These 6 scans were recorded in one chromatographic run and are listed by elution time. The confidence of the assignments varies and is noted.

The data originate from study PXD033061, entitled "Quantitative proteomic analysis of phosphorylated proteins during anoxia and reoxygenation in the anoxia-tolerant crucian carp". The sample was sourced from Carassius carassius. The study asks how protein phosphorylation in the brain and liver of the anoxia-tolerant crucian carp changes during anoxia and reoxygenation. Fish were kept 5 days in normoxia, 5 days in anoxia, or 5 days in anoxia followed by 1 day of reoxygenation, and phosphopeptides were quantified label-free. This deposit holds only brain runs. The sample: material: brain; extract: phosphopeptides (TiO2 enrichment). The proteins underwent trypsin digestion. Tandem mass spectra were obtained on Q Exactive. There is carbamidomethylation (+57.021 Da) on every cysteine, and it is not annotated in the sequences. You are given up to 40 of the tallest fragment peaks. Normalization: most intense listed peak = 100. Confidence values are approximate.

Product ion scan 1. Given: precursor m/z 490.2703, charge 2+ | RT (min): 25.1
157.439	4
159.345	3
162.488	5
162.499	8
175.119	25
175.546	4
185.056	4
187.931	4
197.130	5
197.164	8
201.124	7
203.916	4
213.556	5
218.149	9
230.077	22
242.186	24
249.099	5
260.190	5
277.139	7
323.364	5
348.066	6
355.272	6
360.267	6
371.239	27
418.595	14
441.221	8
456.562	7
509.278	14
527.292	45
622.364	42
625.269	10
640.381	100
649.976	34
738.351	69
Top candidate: LKISS[Phospho]PVR 55%; alternatively LKIS[Phospho]SPVR 10%
Assignments for the leading candidate: 175.119 [y_1], 201.124 [int. IS], 242.186 [b_2], 355.272 [b_3], 371.239 [y_3], 527.292 [y_5-98], 625.269 [y_5], 640.381 [y_6-98], 738.351 [y_6]

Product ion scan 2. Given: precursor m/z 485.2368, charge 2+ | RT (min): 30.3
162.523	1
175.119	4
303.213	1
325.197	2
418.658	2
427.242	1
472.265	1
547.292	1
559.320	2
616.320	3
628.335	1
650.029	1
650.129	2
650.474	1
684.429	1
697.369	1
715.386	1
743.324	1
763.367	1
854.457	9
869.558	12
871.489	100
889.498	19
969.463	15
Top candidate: RVS[Phospho]FPGAR 90%
Molecular formula: C39H65N14O13P | Share of listed intensity explained: 16%
Assignments: 175.119 [y_1], 325.197 [b_3-98], 472.265 [b_4-98], 547.292 [y_5], 616.320 [y_6-98], 697.369 [b_7-98], 715.386 [y_7-98], 969.463 [precursor]

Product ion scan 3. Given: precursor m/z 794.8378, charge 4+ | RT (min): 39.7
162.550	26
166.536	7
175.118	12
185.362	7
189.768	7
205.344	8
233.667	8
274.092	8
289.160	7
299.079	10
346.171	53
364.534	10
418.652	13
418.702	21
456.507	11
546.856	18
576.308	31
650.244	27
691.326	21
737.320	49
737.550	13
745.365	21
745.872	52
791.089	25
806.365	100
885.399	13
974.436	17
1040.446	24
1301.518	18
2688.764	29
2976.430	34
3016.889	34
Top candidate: no reliable match

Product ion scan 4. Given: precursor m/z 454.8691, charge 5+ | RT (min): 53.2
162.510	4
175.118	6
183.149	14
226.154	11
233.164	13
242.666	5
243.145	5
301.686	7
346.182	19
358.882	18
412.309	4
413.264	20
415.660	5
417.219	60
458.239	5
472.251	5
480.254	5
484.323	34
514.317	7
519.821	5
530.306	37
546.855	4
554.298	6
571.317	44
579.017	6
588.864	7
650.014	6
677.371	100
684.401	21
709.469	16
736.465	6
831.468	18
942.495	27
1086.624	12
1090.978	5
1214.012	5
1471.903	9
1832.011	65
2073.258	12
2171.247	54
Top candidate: no reliable match
A peptide near this m/z would explain some peaks: NKTNLIFIAGNR, charge 3, m/z 454.26; its peaks: 175.118 [y_1], 243.145 [b_2], 346.182 [y_3], 417.219 [y_4], 458.239 [b_4], 530.306 [y_5], 571.317 [b_5], 677.371 [y_6], 684.401 [b_6], 831.468 [b_7]

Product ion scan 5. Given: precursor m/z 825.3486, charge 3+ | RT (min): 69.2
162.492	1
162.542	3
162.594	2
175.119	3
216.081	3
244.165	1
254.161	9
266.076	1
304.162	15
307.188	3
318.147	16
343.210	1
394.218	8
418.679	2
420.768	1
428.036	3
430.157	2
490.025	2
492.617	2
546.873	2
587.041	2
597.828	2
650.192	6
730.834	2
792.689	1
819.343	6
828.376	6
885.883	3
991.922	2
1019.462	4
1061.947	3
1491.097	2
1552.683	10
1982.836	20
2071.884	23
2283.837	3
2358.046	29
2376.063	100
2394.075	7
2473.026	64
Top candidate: no peptide assigned

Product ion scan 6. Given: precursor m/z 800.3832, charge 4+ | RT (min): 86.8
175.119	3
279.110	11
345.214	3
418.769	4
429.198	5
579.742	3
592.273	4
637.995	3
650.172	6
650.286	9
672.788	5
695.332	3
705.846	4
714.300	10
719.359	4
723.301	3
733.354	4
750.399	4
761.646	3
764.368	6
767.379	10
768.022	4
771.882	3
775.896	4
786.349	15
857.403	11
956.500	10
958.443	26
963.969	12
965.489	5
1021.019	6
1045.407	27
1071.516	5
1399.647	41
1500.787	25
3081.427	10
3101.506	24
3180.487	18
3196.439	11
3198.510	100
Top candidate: unidentified